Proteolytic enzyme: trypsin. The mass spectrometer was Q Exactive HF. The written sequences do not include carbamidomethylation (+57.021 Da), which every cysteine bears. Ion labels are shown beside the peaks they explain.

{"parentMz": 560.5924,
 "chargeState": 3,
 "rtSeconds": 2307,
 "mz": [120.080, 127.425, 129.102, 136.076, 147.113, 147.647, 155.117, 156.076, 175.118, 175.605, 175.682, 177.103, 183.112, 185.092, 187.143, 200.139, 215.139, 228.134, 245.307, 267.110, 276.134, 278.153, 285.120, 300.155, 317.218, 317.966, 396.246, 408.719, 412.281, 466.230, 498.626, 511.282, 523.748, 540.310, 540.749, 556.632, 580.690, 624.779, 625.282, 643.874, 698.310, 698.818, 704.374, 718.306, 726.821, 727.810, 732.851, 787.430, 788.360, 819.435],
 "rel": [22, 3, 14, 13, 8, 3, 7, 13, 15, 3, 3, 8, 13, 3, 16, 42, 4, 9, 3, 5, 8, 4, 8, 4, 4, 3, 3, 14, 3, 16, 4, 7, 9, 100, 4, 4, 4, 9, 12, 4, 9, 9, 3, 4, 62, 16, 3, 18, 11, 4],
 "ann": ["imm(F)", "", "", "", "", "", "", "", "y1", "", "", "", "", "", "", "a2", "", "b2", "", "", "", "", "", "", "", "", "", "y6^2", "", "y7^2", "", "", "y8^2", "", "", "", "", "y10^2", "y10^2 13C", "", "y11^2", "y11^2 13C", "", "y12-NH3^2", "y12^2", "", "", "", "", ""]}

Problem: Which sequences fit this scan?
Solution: NLGFSDDDREENIR (firm, 99%)

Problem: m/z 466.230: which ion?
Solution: m/z 466.230: y7^2, the last 7 residues (DREENIR), charge 2+.

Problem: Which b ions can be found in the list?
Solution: b2.

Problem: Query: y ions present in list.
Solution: y1, y6, y7, y8, y10, y11 and y12.

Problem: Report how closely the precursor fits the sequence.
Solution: The deviation from the calculated m/z of 560.5922 is +0.4 ppm.